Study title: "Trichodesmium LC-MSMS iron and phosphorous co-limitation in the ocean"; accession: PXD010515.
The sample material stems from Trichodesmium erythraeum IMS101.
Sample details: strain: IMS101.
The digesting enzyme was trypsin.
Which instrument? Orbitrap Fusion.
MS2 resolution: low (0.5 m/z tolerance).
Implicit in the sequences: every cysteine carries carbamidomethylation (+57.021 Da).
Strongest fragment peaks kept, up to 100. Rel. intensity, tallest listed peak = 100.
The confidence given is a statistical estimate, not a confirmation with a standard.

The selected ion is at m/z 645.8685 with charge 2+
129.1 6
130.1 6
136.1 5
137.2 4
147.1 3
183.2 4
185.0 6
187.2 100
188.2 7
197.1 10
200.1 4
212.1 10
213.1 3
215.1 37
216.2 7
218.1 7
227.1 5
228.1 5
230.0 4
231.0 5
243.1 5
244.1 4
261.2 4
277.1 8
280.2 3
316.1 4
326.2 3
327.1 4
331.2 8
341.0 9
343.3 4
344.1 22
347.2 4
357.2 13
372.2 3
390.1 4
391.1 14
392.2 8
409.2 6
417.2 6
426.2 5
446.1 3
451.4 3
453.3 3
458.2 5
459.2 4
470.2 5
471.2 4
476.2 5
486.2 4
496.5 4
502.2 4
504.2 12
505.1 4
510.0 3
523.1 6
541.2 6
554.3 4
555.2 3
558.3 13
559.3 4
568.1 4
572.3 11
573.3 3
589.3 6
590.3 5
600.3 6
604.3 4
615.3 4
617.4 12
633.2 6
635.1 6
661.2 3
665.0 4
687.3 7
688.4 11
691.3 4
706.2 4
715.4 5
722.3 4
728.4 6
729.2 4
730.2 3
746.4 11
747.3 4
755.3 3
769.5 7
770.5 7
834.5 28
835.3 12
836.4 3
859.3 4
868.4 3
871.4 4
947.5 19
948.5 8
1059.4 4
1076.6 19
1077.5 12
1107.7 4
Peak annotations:
* 147.1 = y1
* 218.1 = y2
* 331.2 = y3
* 558.3 = y5
* 687.3 = y6
* 834.5 = y7
* 947.5 = y8
* 1076.6 = y9
* 215.1 = b2
* 344.1 = b3
* 604.3 = b5
* 129.1 = y1-H2O
* 200.1 = y2-H2O
* 197.1 = b2-H2O
* 326.2 = b3-H2O
* 715.4 = b6-H2O
* 187.2 = a2
* 316.1 = a3
* 559.3 = y5 13C
* 835.3 = y7 13C
* 948.5 = y8 13C
* 1077.5 = y9 13C
Assignment: TLEIFENLIAK, 0.99
Share of listed intensity explained: 44% | Precursor neutral mass: 1289.722 Da